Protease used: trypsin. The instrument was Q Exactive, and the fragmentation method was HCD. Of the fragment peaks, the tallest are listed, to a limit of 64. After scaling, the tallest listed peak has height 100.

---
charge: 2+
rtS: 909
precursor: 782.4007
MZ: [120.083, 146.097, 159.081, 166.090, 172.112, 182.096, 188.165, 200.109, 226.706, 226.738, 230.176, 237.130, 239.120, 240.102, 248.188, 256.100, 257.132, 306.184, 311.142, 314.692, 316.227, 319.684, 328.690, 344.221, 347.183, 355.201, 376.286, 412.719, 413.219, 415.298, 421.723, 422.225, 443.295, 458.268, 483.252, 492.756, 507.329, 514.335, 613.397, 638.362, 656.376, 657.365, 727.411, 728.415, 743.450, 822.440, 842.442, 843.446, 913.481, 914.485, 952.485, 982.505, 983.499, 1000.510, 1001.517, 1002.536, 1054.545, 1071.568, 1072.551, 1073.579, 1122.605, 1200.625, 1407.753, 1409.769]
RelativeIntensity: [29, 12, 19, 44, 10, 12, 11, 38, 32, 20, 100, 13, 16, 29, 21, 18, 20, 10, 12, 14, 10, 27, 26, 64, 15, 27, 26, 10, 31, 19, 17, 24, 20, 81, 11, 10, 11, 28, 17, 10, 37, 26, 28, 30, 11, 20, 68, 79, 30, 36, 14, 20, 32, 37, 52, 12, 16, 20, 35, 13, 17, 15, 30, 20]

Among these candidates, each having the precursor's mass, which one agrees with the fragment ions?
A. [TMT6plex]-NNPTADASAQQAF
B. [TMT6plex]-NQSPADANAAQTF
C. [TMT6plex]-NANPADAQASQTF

The answer is [TMT6plex]-NNPTADASAQQAF, option A. Ion types: b and y; matched: 10 for A, 6 for B and 2 for C.

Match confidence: 0.99
Fragment ions: 120.083: immonium F; 166.090: y1; 230.176: whole tag; 237.130: y2; 316.227: a1; 344.221: b1; 347.183: y3-H2O; 458.268: b2; 638.362: b4-H2O; 656.376: b4; 727.411: b5; 842.442: b6; 913.481: b7; 982.505: b8-H2O; 983.499: b8-NH3; 1000.510: b8; 1071.568: b9